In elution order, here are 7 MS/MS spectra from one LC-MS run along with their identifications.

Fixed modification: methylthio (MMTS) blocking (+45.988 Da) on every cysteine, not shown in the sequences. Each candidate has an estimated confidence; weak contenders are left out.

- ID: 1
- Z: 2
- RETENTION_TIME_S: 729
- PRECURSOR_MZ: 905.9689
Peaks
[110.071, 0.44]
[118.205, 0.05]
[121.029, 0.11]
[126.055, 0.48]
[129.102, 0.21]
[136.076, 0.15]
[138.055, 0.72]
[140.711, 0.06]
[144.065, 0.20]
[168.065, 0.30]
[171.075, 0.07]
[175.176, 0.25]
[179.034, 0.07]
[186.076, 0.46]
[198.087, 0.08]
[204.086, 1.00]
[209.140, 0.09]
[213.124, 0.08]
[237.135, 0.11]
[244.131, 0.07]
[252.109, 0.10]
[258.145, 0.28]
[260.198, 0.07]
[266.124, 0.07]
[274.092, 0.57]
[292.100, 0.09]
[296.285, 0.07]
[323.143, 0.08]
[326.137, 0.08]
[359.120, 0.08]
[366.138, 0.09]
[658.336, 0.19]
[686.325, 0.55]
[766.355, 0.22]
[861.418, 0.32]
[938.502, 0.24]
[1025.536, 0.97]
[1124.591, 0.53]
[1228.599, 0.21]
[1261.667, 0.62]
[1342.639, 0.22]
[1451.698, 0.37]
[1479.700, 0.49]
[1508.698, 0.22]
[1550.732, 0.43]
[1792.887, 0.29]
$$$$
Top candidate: TGVYQHVSGEAVGGHAIK isolated at M+1 (very high)
Formula: C79H124N24O25; Bonds covered: 9 of 17; Residues whose order the peaks leave open: T1-V3, Y4-Q5, G9-V12, I17-K18
Identified fragments: 110.07 -> imm. H; 129.10 -> y1-H2O; 136.08 -> imm. Y; 209.14 -> HV-CO internal; 237.14 -> HV internal; 244.13 -> VSG internal; 252.11 -> GGH internal; 258.15 -> b3; 260.20 -> y2; 266.12 -> QH internal; 686.33 -> b6; 938.50 -> y10; 1025.54 -> y11; 1228.60 -> b12; 1261.67 -> y13; 1342.64 -> b14; 1451.70 -> a15; 1479.70 -> b15; 1550.73 -> b16

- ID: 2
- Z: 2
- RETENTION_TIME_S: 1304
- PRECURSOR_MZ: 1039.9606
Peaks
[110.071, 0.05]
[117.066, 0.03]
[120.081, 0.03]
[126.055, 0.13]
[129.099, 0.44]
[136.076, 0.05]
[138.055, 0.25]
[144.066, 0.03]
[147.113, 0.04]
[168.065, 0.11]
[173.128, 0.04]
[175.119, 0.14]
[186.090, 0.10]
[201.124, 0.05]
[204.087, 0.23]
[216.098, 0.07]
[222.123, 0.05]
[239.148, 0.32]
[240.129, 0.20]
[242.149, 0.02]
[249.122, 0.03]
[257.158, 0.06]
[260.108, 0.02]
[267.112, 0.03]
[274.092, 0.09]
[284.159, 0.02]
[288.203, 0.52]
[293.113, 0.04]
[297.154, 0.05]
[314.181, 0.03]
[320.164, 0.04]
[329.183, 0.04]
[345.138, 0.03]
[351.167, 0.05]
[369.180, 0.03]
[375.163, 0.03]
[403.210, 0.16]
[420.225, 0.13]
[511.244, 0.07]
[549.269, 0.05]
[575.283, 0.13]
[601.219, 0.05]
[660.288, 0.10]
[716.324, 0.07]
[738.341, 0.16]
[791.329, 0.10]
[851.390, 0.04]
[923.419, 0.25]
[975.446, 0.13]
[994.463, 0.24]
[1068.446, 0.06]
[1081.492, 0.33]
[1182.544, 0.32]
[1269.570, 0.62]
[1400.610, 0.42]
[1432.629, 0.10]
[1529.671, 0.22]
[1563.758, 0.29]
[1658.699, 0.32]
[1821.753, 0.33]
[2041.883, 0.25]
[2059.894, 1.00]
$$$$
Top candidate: QKYEEMSTSAGQYGDDLR isolated at M+1 (very high)
Formula: C86H132N24O34S; Bonds covered: 14 of 17; Residues whose order the peaks leave open: G11-Q12, G14-D16
Identified fragments: 136.08 -> imm. Y; 175.12 -> y1; 216.10 -> SAG internal; 239.15 -> b2-H2O; 257.16 -> b2; 288.20 -> y2; 293.11 -> YE internal; 420.23 -> b3; 549.27 -> b4; 575.28 -> y5; 660.29 -> b5-H2O; 738.34 -> y6; 791.33 -> b6-H2O; 923.42 -> y8; 975.45 -> y17++; 994.46 -> y9; 1081.49 -> y10; 1182.54 -> y11; 1269.57 -> y12; 1400.61 -> y13; 1529.67 -> y14; 1658.70 -> y15; 1821.75 -> y16

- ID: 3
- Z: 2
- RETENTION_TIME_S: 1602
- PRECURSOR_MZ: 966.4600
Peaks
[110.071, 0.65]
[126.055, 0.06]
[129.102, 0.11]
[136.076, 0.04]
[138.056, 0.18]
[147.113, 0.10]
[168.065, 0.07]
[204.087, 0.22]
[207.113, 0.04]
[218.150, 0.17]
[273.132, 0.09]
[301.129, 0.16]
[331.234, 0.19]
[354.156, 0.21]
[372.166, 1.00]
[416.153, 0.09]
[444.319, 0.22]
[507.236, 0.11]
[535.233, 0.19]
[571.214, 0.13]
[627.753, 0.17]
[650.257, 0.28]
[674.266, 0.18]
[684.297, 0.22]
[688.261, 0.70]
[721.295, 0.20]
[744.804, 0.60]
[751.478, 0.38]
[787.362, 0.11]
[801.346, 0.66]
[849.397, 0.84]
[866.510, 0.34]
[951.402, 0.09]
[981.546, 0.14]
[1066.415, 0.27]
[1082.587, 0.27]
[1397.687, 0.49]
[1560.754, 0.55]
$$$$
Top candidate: AYHYDAETDN[Deamidated]GHLLIAK (very high)
Formula: C86H126N22O29; Bonds covered: 13 of 16; Residues whose order the peaks leave open: A1-H3, G11-H12
Identified fragments: 110.07 -> imm. H; 129.10 -> y1-H2O; 136.08 -> imm. Y; 147.11 -> y1; 207.11 -> a2; 218.15 -> y2; 301.13 -> YH internal; 331.23 -> y3; 354.16 -> b3-H2O; 372.17 -> b3; 416.15 -> HYD internal; 444.32 -> y4; 507.24 -> a4; 535.23 -> b4; 650.26 -> b5; 688.26 -> b12++; 721.30 -> b6; 744.80 -> b13++; 751.48 -> y7; 801.35 -> b14++; 866.51 -> y8; 981.55 -> y9; 1066.42 -> b9; 1082.59 -> y10; 1397.69 -> y13; 1560.75 -> y14

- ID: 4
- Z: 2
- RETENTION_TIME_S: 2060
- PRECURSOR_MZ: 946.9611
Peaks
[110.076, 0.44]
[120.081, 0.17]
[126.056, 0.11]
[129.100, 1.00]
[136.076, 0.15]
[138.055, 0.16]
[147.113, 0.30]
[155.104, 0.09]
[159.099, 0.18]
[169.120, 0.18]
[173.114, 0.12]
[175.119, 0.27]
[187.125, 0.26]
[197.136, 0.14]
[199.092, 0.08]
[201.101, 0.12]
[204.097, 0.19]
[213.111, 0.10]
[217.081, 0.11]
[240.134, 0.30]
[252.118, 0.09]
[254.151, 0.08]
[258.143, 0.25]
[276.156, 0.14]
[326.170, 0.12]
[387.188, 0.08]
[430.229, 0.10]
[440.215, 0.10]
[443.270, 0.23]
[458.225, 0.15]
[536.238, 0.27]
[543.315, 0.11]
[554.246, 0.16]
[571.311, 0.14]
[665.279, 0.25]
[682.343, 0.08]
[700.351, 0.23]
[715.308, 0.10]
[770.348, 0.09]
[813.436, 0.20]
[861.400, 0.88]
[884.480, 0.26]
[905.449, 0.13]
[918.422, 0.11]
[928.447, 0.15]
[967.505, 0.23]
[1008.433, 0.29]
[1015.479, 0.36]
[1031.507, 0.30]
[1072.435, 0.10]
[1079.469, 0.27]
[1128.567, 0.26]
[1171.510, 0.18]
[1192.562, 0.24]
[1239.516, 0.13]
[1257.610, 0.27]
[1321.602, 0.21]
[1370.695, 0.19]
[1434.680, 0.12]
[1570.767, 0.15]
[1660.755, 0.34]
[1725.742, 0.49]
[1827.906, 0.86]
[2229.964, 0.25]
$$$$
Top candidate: KEAELELAM[Oxidation]PVEMEEK isolated at M+1 (very high)
Formula: C80H134N18O30S2; Bonds covered: 12 of 15; Residues whose order the peaks leave open: K1-E2, A3-E4, M13-E14
Identified fragments: 147.11 -> y1; 240.13 -> b2-H2O; 258.14 -> b2; 276.16 -> y2; 326.17 -> PVE internal; 387.19 -> y3-H2O; 430.23 -> a4; 440.22 -> b4-H2O; 458.23 -> b4; 536.24 -> y4; 543.32 -> a5; 571.31 -> b5; 665.28 -> y5; 682.34 -> b6-H2O; 700.35 -> b6; 813.44 -> b7; 861.40 -> y7; 884.48 -> b8; 967.51 -> b9-CH4SO; 1008.43 -> y8; 1015.48 -> y9-CH4SO; 1031.51 -> b9; 1079.47 -> y9; 1128.57 -> b10; 1192.56 -> y10; 1257.61 -> y11-CH4SO; 1321.60 -> y11; 1370.70 -> y12-CH4SO; 1434.68 -> y12; 1570.77 -> y14-CH4SO

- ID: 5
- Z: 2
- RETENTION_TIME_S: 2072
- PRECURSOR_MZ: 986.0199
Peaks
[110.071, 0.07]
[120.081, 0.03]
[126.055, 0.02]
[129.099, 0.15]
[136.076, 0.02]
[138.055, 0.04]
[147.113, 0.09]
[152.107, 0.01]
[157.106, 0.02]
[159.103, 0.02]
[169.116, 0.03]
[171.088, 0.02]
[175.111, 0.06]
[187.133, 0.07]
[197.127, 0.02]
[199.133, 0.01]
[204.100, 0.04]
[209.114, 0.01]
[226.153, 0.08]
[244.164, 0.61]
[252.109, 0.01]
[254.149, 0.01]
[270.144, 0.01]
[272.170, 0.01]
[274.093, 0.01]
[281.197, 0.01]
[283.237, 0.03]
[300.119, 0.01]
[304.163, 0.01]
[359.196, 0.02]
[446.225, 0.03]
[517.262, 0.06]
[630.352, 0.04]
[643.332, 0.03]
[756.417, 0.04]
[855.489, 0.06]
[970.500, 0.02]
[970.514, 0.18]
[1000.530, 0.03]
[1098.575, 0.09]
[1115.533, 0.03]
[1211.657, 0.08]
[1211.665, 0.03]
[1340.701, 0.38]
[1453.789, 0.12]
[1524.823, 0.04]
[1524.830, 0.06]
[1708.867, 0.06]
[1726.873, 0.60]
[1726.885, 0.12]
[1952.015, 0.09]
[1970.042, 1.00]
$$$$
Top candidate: RYVSHIVDQLEIASDPK isolated at M+1 (very high)
Formula: C87H140N24O28; Bonds covered: 12 of 16; Residues whose order the peaks leave open: R1-H5
Identified fragments: 110.07 -> imm. H; 136.08 -> imm. Y; 147.11 -> y1; 244.16 -> y2; 300.12 -> SDP internal; 359.20 -> y3; 446.23 -> y4; 517.26 -> y5; 630.35 -> y6; 643.33 -> b5; 756.42 -> b6; 855.49 -> b7; 970.51 -> b8; 1000.53 -> y9; 1098.58 -> b9; 1211.66 -> b10; 1340.70 -> b11; 1453.79 -> b12; 1524.82 -> b13; 1708.87 -> b15-H2O; 1726.87 -> b15; 1970.04 -> p

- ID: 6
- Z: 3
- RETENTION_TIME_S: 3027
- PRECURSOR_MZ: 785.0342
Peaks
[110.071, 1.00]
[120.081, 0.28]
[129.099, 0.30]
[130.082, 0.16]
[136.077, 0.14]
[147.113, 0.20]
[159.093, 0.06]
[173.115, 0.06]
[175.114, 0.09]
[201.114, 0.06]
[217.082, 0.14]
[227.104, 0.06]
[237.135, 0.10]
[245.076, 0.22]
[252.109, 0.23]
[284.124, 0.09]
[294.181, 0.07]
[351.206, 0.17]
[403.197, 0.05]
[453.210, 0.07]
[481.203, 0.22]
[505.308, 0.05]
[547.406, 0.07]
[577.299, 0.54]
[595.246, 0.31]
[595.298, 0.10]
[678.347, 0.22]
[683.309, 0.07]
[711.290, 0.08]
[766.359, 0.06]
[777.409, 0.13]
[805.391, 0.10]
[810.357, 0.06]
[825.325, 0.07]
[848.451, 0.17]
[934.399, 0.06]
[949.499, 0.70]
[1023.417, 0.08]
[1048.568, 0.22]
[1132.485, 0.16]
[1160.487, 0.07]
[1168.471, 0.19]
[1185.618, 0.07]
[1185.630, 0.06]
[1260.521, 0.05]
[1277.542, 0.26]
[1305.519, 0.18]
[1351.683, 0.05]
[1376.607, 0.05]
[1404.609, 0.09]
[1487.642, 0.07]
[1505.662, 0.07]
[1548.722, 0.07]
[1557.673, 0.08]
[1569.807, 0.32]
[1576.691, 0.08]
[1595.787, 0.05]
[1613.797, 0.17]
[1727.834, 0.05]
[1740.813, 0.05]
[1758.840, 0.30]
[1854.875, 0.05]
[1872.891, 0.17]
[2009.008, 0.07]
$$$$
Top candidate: RDAVHN[Deamidated]PICDHVTAVTPEGFK (high)
Formula: C101H157N29O32S2; Bonds covered: 10 of 20; Residues whose order the peaks leave open: R1-D10, P17-E18
Identified fragments: 110.07 -> imm. H; 120.08 -> imm. F; 147.11 -> y1; 227.10 -> PE internal; 237.14 -> VH internal; 284.12 -> PEG internal; 294.18 -> y2; 351.21 -> y3; 453.21 -> DHVT internal; 577.30 -> y5; 678.35 -> y6; 777.41 -> y7; 848.45 -> y8; 949.50 -> y9; 1048.57 -> y10; 1185.63 -> y11; 1404.61 -> b12; 1487.64 -> b13-H2O; 1505.66 -> b13; 1576.69 -> b14

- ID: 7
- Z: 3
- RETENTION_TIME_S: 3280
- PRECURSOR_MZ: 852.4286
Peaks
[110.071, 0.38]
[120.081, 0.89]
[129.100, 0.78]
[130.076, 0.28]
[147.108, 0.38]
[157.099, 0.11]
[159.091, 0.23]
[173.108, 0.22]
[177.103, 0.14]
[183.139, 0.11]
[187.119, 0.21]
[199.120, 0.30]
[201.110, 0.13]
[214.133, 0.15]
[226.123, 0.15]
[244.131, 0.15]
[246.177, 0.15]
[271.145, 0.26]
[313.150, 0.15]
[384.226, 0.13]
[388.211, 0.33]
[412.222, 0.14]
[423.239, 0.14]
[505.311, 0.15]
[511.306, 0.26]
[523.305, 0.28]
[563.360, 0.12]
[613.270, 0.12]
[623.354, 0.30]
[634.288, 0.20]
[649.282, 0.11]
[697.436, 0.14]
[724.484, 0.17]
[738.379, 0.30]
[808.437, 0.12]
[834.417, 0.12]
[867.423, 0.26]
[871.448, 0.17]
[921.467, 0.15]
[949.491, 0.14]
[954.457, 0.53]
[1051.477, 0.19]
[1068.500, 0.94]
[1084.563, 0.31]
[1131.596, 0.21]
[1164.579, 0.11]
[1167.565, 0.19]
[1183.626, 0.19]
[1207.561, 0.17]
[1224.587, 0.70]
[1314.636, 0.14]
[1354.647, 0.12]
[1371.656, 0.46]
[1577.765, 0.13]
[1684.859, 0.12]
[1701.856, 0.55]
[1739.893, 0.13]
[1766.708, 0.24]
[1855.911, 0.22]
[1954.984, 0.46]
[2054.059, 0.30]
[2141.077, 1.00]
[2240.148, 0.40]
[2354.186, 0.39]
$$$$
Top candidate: LKQIDVSN[Deamidated]GQVFGVNSEDSIFTR isolated at M+1 (high)
Formula: C111H176N30O39; Bonds covered: 10 of 22; Residues whose order the peaks leave open: L1-Q10, S19-I20, F21-R23
Identified fragments: 120.08 -> imm. F; 130.08 -> y2-NH3++; 423.24 -> y3; 623.35 -> y5; 738.38 -> y6; 867.42 -> y7; 954.46 -> y8; 1051.48 -> y9-NH3; 1068.50 -> y9; 1084.56 -> b10; 1167.57 -> y10; 1183.63 -> b11; 1207.56 -> y11-NH3; 1224.59 -> y11; 1354.65 -> y12-NH3; 1371.66 -> y12

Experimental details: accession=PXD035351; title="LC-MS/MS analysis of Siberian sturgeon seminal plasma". organism=Acipenser baerii. Proteomic characterisation of seminal plasma from mature male Siberian sturgeon after hormone-induced spermiation, combining gel-free LC-MS/MS with 2DE and blue native/SDS-PAGE. There are no experimental groups; six males were sampled and each sample was acquired over several MS1 scan ranges. Seminal plasma by double centrifugation, 3 kDa concentration; TCEP reduction, MMTS alkylation, trypsin digestion, HLB desalting; Evosep One with C18 column, Orbitrap Exploris 480 DDA HCD, four MS1 ranges (350-600, 600-800, 800-1400, 350-1400 m/z). Proteins were cut into peptides with trypsin. Instrument for these spectra: Orbitrap Exploris 480.